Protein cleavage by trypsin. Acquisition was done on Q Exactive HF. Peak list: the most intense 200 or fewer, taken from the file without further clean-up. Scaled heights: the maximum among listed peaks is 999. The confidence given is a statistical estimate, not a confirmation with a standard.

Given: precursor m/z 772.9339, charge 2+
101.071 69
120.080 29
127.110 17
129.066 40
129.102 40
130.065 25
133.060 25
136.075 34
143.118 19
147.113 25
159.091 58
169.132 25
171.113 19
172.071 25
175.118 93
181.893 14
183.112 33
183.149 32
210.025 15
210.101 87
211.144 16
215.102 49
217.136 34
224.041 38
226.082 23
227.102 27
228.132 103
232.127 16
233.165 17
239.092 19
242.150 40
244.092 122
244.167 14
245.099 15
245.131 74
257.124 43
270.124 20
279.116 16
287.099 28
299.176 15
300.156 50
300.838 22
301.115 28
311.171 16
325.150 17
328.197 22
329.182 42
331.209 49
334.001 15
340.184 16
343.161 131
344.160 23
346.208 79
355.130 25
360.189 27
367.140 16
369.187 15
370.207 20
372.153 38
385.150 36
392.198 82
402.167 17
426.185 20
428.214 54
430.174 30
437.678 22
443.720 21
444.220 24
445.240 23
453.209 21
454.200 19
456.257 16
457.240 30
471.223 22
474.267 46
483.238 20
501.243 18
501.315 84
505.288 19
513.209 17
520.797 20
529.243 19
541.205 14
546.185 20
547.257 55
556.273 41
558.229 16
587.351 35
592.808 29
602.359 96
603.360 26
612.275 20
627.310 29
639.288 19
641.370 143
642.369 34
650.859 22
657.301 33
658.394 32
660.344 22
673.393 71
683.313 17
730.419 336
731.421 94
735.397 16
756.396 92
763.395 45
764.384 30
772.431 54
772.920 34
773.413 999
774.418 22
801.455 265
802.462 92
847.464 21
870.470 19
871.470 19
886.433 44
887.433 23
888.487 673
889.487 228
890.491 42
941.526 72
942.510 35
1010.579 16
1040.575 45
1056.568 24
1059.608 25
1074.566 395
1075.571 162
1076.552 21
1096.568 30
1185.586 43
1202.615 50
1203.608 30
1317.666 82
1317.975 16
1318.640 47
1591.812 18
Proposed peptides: {"LMFIVGKDPAIANR": 0.90}
Modified residues: none
Formula: C70H117N19O18S
Precursor error: -0.8 ppm
Bonds covered: 6 of 13
Measured neutral mass: 1543.853 Da
Residues whose order the peaks leave open: L1-M2, V5-K7, P9-N13
Ion assignments: 120.080: imm(F), 175.118: y1, 217.136: a2, 245.131: b2, 392.198: b3, 456.257: y4-NH3, 520.797: y10^2+, 641.370: y6, 642.369: y6 M+1, 756.396: y7, 1040.575: y10
Another precursor seems to contribute: GAVDQWSAGATGLGVR/2 at m/z 772.89, with 129.066: b2, 228.132: b3, 331.209: y3, 343.161: b4, 501.315: y5, 602.359: y6, 657.301: b6, 673.393: y7, 730.419: y8, 801.455: y9, 888.487: y10, 1074.566: y11, 1202.615: y12